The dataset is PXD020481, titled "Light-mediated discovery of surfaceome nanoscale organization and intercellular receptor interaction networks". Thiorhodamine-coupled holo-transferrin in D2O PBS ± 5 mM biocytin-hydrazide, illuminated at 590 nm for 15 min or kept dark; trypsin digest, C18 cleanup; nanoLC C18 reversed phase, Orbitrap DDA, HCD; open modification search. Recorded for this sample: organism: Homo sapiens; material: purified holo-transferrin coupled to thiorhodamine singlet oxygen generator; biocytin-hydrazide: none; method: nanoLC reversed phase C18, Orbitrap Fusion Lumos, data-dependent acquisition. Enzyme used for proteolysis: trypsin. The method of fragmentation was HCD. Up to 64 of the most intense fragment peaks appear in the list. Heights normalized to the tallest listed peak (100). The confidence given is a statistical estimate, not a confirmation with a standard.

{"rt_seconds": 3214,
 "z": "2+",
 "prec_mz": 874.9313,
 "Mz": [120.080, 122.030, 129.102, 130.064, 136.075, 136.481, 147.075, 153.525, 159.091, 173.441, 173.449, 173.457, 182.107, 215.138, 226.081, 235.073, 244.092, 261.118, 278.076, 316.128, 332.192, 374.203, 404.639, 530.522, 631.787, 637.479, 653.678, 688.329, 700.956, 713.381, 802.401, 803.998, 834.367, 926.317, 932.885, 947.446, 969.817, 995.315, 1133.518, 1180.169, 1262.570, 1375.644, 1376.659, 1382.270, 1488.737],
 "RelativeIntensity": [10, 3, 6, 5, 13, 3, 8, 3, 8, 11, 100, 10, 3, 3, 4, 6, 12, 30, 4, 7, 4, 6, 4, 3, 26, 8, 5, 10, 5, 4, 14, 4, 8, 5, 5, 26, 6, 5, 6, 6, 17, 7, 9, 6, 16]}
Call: SM(+15.99)GGKEDLIWELLNQ
Estimated confidence: 99%
Not ruled out: none
Molecular formula: C76H121N19O26S | Calculated monoisotopic mass: 1747.8451 Da | Precursor mass error: +1.7 ppm | Cleavages seen: 8 of 14 | Residues whose order the peaks leave open: S1-M2, G3-L8
Annotation:
y1 147.08
y2 261.12
y3 374.20
y6 802.40
b2 235.07
b8 834.37
b9 947.45
b10 1133.52
b11 1262.57
b11++ 631.79
b12 1375.64
b12++ 688.33
b13 1488.74
y2-NH3 244.09
int(WE) 316.13
imm. W 159.09
b12 isotope 1376.66